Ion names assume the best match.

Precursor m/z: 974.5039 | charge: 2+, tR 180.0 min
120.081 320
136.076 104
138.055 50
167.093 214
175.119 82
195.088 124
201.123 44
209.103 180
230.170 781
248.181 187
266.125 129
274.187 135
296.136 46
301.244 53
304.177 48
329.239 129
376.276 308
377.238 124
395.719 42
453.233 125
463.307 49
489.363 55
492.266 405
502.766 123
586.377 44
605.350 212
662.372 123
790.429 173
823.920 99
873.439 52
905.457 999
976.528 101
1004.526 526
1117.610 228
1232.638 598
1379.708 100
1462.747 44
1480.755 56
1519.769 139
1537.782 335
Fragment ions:
- b1 +(tmt)-F, 377.238
- b2 +D, 492.266
- b3 +L, 605.350
- b4 +G, 662.372
- b5 +Q, 790.429
- b6 +D, 905.457
- b7 +V, 1004.526
- b8 +I, 1117.610
- b9 +D, 1232.638
- b10 +F, 1379.708
- b11 +T, 1480.755
- b12 +G, 1537.782
- b14++ +HA, 873.439
- b11-H2O, 1462.747
- b12-H2O, 1519.769
- a7, 976.528
- internal GH-CO, 167.093
- internal GH, 195.088
- internal HA, 209.103
- internal GHA, 266.125
- internal TGH, 296.136
- imm F, 120.081
- cleaved tag, 230.170
Putative peptide: (tmt)-FDLGQDVIDFTGHALA 0.99
Modifications: a TMT 6/10/11-plex tag on the N-terminus | Theoretical neutral mass: 1946.9941 Da | Matched intensity: 78% | Backbone bonds with an ion: 13 of 15 | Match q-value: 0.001 | Measured neutral mass: 1946.993 Da | Residues the ladder does not order: H13-A14, L15-A16

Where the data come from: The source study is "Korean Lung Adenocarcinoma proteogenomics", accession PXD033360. Species of origin: Homo sapiens. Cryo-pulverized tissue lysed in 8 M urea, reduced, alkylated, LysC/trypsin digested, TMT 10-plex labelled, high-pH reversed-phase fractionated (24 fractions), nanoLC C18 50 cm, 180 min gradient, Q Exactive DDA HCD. The protease here was trypsin. Instrument: Q Exactive; fragmentation: HCD.